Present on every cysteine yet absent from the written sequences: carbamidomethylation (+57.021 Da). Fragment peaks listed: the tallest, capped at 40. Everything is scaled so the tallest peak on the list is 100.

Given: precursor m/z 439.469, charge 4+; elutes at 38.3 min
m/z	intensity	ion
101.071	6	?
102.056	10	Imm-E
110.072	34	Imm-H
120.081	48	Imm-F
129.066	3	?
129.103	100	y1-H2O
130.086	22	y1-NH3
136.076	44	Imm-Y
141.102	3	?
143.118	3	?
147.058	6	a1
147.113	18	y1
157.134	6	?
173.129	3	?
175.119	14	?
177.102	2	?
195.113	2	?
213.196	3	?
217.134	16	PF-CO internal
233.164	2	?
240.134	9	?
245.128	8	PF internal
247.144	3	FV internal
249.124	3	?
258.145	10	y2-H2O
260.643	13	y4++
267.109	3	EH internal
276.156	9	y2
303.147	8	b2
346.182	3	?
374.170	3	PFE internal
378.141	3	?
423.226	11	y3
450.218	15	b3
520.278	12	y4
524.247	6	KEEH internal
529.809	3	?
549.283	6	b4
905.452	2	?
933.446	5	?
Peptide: [Carbamyl]-MKFVYKEEHPFEK
Confidence: 0.99
Modified residues: carbamylation on the N-terminus | Monoisotopic mass: 1753.8498 Da | Matched intensity: 84% | Cleavages seen: 7 of 12 | Protein: Gamma-aminobutyric acid receptor-associated protein (GABARAP, O95166) | Protein positions: 1-13 | Organism: Homo sapiens

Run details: Sample source (organism): Homo sapiens. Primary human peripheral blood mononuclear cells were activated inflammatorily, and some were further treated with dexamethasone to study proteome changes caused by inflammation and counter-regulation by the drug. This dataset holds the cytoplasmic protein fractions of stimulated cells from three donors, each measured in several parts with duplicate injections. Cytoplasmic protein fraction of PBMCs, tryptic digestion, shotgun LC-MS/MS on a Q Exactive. Recorded for this sample: material: peripheral blood mononuclear cells; treatment: inflammatory stimulation; extract: cytoplasmic protein fraction; method: Q Exactive, shotgun LC-MS/MS. Proteins were cut into peptides with trypsin. Dissociation method: HCD.